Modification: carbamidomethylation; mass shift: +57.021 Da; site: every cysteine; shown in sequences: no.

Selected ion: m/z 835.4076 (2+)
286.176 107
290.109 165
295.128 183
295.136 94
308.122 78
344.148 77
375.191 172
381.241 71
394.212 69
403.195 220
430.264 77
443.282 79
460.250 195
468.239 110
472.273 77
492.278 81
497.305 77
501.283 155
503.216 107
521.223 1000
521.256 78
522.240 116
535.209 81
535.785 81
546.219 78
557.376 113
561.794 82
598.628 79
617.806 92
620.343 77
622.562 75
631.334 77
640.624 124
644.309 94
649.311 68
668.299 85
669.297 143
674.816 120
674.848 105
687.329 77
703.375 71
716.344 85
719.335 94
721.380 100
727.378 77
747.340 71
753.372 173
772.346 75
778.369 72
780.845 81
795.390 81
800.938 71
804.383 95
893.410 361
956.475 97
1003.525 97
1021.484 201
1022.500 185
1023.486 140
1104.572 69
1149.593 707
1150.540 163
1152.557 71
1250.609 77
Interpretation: GYSLVEKPGAFPEFE
Conf.: 0.99
Formula: C79H112N16O24; Calculated monoisotopic mass: 1668.8035 Da; Precursor error: -1.7 ppm; Intensity explained: 42%; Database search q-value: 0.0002; Species: Caulobacter vibrioides
Labelled peaks: b3-H2O (290.11); y2 (295.13); b3 (308.12); b4-H2O (403.20); y4-H2O (503.22); y4 (521.22); b6 (649.31); y5 (668.30); b14-NH3++ (753.37); y8 (893.41); y9 (1021.48); b11 (1149.59); y10 (1150.54)

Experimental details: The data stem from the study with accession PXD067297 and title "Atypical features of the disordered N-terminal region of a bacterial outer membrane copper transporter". In terms of species, the sample is from Caulobacter vibrioides NA1000. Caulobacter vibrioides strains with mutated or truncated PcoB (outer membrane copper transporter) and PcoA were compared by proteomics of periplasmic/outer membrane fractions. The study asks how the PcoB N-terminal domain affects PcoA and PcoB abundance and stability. Sample conditions: strain: NA1000; medium: PYE. The enzyme used for digestion was trypsin. The instrument was timsTOF Pro.